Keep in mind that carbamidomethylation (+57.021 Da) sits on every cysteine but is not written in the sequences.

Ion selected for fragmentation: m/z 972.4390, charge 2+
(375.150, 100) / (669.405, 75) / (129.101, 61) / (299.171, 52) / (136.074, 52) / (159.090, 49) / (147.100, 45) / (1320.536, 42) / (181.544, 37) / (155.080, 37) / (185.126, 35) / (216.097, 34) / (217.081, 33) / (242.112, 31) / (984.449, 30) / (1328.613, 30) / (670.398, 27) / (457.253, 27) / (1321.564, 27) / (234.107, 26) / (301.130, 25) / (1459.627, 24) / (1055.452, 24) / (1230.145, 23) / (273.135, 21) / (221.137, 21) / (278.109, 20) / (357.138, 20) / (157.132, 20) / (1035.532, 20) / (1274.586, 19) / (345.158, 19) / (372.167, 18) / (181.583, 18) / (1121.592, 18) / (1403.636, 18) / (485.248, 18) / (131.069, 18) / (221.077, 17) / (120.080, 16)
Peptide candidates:
1. LANWMCLAKWESGYNT, probable
Modifications: only the fixed ones | Formula: C87H126N22O25S2 | Explained intensity: 39% | Bonds covered: 7 of 15 | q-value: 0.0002 | From protein: Lysozyme C (LYZ, P61626) | Location: 43-58 | Protein's organism: Homo sapiens | Precursor neutral mass: 1942.863 Da
Peak assignments: imm(Y) (136.074); a2 (157.132); imm(W) (159.090); b2 (185.126); y2-H2O (216.097); y2-NH3 (217.081); y2 (234.107); b3 (299.171); int(CLA) (345.158); int(ANW) (372.167); a4 (457.253); b4 (485.248); y8 (984.449); y11 (1328.613); b11 (1403.636); y12 (1459.627)

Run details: The sample derives from Homo sapiens. Experimental condition: material: tear fluid; extract: endogenous peptides (10 kDa filtrate). No digest: the peptides were measured without adding a protease. Tandem mass spectra were obtained on Orbitrap Eclipse by means of HCD fragmentation.